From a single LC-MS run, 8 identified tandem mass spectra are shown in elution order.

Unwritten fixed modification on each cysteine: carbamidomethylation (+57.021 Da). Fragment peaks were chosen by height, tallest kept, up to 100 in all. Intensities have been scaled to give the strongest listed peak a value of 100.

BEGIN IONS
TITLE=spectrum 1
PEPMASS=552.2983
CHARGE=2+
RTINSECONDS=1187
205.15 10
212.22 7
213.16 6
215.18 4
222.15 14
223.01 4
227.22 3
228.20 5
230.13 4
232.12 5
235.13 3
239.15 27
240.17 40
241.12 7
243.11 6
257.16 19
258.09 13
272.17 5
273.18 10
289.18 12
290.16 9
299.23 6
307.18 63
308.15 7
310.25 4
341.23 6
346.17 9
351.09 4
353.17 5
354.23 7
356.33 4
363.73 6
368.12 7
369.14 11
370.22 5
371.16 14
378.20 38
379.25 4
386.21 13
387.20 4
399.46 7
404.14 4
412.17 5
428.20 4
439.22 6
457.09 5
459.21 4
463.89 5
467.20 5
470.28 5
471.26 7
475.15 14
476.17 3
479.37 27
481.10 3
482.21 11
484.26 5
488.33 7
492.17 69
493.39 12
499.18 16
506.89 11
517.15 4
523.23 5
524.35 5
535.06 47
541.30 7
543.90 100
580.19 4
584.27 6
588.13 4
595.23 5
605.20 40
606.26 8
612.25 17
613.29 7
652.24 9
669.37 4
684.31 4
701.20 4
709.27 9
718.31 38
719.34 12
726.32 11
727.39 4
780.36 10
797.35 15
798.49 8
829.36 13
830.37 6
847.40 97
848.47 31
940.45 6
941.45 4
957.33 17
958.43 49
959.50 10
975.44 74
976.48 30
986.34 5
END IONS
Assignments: 307.18: y2 +CK | 378.20: y3 +A | 492.17: y4 +N | 605.20: y5 +I | 718.31: y6 +L | 847.40: y7 +E | 975.44: y8 +Q | 257.16: b2 +KQ | 386.21: b3 +E | 499.18: b4 +L | 612.25: b5 +I | 726.32: b6 +N | 797.35: b7 +A | 957.33: b8 +C | 289.18: y2-H2O | 475.15: y4-NH3 | 829.36: y7-H2O | 239.15: b2-H2O | 240.17: b2-NH3 | 368.12: b3-H2O | 369.14: b3-NH3 | 482.21: b4-NH3 | 595.23: b5-NH3 | 709.27: b6-NH3 | 780.36: b7-NH3 | 940.45: b8-NH3 | 479.37: b8++ or y8-H2O++ | 379.25: y3 isotope | 387.20: b3 isotope | 476.17: y4-NH3 isotope | 606.26: y5 isotope | 613.29: b5 isotope | 719.34: y6 isotope | 727.39: b6 isotope | 798.49: b7 isotope | 848.47: y7 isotope | 941.45: b8-NH3 isotope | 976.48: y8 isotope
Suggested sequence: KQELINACK (confidence 99%)
Intensity explained: 60%
Bond coverage: 8 of 8

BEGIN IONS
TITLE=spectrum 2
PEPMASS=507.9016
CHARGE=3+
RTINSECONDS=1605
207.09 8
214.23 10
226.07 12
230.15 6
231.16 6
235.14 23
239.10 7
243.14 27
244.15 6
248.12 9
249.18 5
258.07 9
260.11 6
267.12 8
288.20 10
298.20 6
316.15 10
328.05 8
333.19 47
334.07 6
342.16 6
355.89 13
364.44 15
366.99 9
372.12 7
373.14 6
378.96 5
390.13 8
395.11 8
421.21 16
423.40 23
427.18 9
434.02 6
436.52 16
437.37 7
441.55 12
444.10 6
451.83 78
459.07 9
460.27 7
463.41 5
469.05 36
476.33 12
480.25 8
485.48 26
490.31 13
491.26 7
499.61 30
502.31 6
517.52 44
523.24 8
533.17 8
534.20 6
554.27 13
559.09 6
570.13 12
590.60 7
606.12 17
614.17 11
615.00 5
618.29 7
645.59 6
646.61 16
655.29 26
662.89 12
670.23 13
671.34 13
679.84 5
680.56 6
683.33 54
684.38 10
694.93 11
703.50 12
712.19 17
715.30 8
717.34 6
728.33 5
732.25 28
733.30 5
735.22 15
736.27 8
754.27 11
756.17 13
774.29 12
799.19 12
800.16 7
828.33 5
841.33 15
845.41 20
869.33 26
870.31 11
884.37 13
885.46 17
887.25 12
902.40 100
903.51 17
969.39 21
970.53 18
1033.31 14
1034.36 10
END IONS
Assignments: 523.24: y5 | 670.23: y6 +F | 799.19: y7 +E | 469.05: y8++ +H | 1033.31: y9 +P | 517.52: y9++ | 712.19: y12++ +NQF | 214.23: b2 +VN | 342.16: b3 +Q | 800.16: y7 isotope | 1034.36: y9 isotope
Suggested sequence: VNQFPHEFSGGM[Oxidation]R (confidence 90%)
Intensity explained: 12%
Bond coverage: 8 of 12

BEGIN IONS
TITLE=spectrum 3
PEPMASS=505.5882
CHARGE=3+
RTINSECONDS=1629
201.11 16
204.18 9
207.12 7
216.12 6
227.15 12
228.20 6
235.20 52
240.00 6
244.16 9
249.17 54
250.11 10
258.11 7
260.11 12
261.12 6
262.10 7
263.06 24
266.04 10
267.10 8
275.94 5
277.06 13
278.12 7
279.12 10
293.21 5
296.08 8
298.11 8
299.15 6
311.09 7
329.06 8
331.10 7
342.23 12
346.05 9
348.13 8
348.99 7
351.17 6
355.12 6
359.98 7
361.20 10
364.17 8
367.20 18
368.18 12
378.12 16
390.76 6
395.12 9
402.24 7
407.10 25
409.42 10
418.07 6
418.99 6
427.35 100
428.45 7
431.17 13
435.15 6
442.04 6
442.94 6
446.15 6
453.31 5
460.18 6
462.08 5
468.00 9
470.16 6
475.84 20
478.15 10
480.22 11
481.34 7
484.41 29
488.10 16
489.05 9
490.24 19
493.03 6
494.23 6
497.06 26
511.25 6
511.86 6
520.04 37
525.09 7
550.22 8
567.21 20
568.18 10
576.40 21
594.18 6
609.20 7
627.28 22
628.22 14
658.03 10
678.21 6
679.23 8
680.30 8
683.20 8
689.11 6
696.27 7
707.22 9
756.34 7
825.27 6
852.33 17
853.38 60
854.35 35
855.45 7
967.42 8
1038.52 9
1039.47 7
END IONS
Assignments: 260.11: y2 +LK | 361.20: y3 +T | 490.24: y4 +E | 627.28: y5 +H | 756.34: y6 +E | 853.38: y7 +P | 427.35: y7++ | 967.42: y8 +N | 484.41: y8++ | 1038.52: y9 +A | 520.04: y9++ | 576.40: y10++ +I | 658.03: y11++ +Y | 201.11: b2 +EA | 364.17: b3 +Y | 346.05: b3-H2O | 854.35: y7 isotope | 1039.47: y9 isotope
Suggested sequence: EAYIANPEHETLK (confidence 99%)
Intensity explained: 33%
Bond coverage: 10 of 12

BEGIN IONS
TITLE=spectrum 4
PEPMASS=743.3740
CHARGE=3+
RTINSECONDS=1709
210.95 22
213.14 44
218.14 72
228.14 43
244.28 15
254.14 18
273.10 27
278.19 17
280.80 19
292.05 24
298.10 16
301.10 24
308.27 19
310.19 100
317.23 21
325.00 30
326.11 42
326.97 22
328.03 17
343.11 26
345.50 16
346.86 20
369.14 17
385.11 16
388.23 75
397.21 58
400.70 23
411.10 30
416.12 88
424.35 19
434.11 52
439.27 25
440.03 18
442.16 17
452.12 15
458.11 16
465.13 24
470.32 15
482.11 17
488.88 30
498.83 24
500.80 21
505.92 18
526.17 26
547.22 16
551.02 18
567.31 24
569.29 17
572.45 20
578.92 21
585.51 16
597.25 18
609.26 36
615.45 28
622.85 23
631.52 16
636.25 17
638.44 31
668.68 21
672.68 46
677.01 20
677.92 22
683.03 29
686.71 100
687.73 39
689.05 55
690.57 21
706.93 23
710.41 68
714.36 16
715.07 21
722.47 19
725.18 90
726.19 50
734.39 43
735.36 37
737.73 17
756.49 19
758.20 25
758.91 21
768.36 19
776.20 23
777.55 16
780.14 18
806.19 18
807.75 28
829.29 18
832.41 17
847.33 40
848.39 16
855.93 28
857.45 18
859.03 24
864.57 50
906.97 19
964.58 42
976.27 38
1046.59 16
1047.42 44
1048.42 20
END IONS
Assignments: 218.14: y2 +AK | 317.23: y3 +V | 388.23: y4 +A | 756.49: y8 | 857.45: y9 +T | 710.41: y21+++ | 254.14: b3 +VPG | 686.71: b13++ | 864.57: b17++
Suggested sequence: VPGVM[Oxidation]HACGHDGHTAALLAVAK (confidence 90%)
Intensity explained: 15%
Bond coverage: 8 of 21

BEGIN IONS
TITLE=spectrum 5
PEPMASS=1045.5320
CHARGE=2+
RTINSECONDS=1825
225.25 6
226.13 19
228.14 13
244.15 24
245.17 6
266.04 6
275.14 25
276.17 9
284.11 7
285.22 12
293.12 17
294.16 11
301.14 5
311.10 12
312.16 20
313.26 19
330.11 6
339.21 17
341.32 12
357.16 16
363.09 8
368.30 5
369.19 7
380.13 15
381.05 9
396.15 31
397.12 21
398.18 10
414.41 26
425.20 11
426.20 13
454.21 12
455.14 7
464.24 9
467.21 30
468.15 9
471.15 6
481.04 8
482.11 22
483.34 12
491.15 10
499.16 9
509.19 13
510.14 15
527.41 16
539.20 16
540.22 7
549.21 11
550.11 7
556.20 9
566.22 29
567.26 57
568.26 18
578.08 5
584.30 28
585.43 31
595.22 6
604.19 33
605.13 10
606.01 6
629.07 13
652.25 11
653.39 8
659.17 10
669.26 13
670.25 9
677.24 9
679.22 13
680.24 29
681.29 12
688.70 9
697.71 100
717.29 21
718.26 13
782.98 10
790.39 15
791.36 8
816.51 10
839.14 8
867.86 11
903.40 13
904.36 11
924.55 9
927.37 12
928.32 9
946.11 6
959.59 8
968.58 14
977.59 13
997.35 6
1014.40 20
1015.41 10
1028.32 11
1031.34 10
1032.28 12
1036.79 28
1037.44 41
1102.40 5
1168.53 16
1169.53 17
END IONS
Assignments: 293.12: y2 +HH | 380.13: y3 +S | 467.21: y4 +S | 604.19: y5 +H | 717.29: y6 +L | 816.51: y7 +V | 903.40: y8 +S | 1031.34: y9 +Q | 1168.53: y10 +H | 839.14: y15++ | 244.15: b2 +EN | 357.16: b3 +L | 527.41: b5 +GL | 584.30: b6 +G | 275.14: y2-H2O | 226.13: b2-H2O | 339.21: b3-H2O | 396.15: b4-H2O | 509.19: b5-H2O | 510.14: b5-NH3 | 566.22: b6-H2O | 567.26: b6-NH3 | 680.24: b7-NH3 | 1169.53: b11-H2O | 697.71: y12++ or b7 | 1036.79: precursor-H2O++ | 1037.44: precursor-NH3++ | 468.15: y4 isotope | 568.26: b6-NH3 isotope | 605.13: y5 isotope | 681.29: b7-NH3 isotope | 718.26: y6 isotope
Suggested sequence: ENLGLGIPQHQSVLHSSHH (confidence 99%)
Intensity explained: 50%
Bond coverage: 14 of 18

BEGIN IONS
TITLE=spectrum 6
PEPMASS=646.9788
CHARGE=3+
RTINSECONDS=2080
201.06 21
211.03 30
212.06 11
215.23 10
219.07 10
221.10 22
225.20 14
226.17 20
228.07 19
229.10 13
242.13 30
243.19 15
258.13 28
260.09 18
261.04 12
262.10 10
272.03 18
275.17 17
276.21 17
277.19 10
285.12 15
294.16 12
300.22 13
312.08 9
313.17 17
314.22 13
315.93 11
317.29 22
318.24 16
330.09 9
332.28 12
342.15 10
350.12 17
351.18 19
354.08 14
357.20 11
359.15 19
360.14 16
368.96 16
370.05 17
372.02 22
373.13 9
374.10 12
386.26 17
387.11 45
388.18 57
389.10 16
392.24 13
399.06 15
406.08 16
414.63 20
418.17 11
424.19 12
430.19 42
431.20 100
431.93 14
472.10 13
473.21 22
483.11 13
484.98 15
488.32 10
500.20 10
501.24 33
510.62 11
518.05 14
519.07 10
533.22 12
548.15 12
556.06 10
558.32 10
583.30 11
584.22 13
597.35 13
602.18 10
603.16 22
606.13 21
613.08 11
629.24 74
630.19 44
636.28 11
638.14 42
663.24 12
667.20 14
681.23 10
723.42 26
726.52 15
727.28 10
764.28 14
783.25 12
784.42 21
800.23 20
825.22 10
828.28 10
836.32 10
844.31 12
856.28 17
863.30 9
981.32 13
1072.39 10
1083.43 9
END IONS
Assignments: 275.17: y2 +KK | 548.15: y5 +TDG | 663.24: y6 +D | 800.23: y7 +H | 667.20: y12++ | 856.28: y16++ | 228.07: b2 +LN | 606.13: b6 | 211.03: b2-NH3 | 332.28: y3 or y6++ | 431.20: b9-H2O++ or a5
Suggested sequence: LNSSGFDASLFHDTDGKK (confidence 90%)
Intensity explained: 15%
Bond coverage: 6 of 17

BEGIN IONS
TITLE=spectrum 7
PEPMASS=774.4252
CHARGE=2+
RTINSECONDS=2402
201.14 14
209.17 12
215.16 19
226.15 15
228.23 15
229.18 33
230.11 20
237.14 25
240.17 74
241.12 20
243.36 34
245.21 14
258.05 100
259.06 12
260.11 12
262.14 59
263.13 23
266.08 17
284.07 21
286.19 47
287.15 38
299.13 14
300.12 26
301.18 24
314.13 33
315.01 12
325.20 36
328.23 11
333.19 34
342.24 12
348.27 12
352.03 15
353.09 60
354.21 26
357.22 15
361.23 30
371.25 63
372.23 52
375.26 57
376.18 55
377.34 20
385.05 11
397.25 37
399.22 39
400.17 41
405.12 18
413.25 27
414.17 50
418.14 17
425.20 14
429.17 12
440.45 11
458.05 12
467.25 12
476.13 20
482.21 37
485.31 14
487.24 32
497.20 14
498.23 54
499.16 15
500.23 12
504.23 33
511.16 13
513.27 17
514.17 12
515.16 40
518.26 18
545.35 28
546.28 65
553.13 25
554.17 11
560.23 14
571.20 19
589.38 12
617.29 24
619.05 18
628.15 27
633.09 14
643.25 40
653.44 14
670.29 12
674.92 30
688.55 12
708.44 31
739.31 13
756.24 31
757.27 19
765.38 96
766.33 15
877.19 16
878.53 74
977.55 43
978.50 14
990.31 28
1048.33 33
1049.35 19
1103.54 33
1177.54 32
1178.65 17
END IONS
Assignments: 262.14: y2 +DK | 361.23: y3 +V | 498.23: y4 +H | 708.44: y6 +PI | 878.53: y8 +IG | 977.55: y9 +V | 1177.54: y11 +EA | 589.38: y11++ | 258.05: b2 +EQ | 371.25: b3 +I | 500.23: b4 +E | 571.20: b5 +A | 670.29: b6 +V | 240.17: b2-H2O | 353.09: b3-H2O | 482.21: b4-H2O | 499.16: y4 isotope | 978.50: y9 isotope | 1178.65: y11 isotope
Suggested sequence: EQIEAVIGPIHVDK (confidence 99%)
Intensity explained: 28%
Bond coverage: 9 of 13

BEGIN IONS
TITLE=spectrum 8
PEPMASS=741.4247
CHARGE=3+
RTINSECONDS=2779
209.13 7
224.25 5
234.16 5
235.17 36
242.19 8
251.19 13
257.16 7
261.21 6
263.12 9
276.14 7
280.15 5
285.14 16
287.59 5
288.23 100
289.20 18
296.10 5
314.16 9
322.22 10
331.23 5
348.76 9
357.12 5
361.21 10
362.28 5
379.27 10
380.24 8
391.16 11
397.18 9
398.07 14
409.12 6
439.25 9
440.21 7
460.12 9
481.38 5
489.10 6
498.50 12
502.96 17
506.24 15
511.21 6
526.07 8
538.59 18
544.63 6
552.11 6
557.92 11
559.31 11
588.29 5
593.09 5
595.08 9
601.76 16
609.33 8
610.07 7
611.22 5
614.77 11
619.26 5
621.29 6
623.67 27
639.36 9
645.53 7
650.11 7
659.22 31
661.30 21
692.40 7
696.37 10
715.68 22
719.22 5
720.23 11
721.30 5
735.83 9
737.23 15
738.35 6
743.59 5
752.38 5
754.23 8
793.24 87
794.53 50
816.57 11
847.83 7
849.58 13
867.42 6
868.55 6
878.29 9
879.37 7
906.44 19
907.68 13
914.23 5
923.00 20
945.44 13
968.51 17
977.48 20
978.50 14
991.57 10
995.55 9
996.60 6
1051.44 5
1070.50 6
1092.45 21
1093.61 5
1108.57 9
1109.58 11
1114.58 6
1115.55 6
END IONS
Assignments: 288.23: y2 +IR | 460.12: y4 +GD | 559.31: y5 +V | 696.37: y6 +H | 348.76: y6++ | 793.24: y7 +P | 397.18: y7++ | 906.44: y8 +L | 1114.58: y10 +HA | 557.92: y10++ | 923.00: y16++ | 661.30: y17+++ +H | 242.19: b2 +KL | 379.27: b3 +H | 526.07: b4 +F | 639.36: b5 +L | 752.38: b6 +L | 995.55: b8 +QD | 498.50: b8++ | 1108.57: b9 +L | 623.67: b10++ +H | 659.22: b11++ +A | 715.68: b12++ +L | 968.51: b17++ | 361.21: b3-H2O | 621.29: b5-H2O | 977.48: y9 or b8-H2O | 996.60: b8 isotope
Suggested sequence: KLHFLLQDLHALPHVGDIR (confidence 99%)
Intensity explained: 43%
Bond coverage: 14 of 18

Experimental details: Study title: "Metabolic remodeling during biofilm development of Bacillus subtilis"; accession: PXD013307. The sample material stems from Bacillus subtilis subsp. subtilis NCIB 3610 = ATCC 6051 = DSM 10. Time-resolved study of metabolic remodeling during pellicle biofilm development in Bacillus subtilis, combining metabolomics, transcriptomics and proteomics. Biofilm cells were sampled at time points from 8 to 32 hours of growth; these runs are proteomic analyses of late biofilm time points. Sample conditions: strain: NCIB 3610; material: pellicle biofilm cells; time: 28 h. Cleavage enzyme: trypsin. MS/MS fragmentation: HCD. Fragment tolerance: 0.5 m/z.